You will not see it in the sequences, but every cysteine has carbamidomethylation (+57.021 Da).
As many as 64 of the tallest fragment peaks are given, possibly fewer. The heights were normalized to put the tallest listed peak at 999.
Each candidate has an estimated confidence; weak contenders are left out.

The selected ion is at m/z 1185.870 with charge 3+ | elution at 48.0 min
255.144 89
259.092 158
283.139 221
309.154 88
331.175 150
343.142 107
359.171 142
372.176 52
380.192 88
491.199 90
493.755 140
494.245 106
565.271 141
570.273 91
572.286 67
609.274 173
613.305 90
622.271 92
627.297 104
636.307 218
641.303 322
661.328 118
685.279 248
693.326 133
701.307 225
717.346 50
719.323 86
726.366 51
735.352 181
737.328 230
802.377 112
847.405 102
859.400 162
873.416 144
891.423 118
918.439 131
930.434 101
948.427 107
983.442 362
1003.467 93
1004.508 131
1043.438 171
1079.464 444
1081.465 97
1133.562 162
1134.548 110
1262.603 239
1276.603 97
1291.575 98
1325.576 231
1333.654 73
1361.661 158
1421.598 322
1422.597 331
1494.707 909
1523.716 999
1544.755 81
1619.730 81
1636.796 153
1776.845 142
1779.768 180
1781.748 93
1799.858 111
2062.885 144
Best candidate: LYQSGGMPGGMPGGMPGGFPGGAPPNAGGAAGPTIEEVD
Confidence: 90%
Modifications: none
Calculated monoisotopic mass: 3554.5905 Da
Bond coverage: 10 of 38
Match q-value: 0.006
Neutral mass: 3554.588 Da
Residues the ladder does not order: L1-M7, P8-G10, P12-M15, P16-F19, P20-A23, P24-A30, P33-I35, E36-D39
Annotated peaks: 283.139 int PNA; 309.154 int PPN; 343.142 int GGMP; 359.171 int PGGF; 372.176 int IEE; 380.192 int APPN; 491.199 y4; 570.273 int PTIEE; 719.323 b7-H2O; 737.328 b7; 802.377 y7; 859.400 y8; 930.434 y9; 948.427 b10; 1079.464 b11; 1421.598 b15; 1422.597 b15 isotope; 1494.707 y16; 1776.845 y20; 1779.768 b19

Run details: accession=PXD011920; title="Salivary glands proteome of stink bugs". Comparative proteomics of salivary glands from two phytophagous stink bugs, the invasive brown marmorated stink bug and the native southern green stink bug, to characterise salivary proteins potentially involved in plant-insect interactions. Salivary glands were dissected from mature females of each species and analysed by LC-MS/MS. Experimental condition: material: salivary glands (mature females); extract: soluble protein, trypsin digest. Proteolysis: trypsin. Recorded on Q Exactive Plus.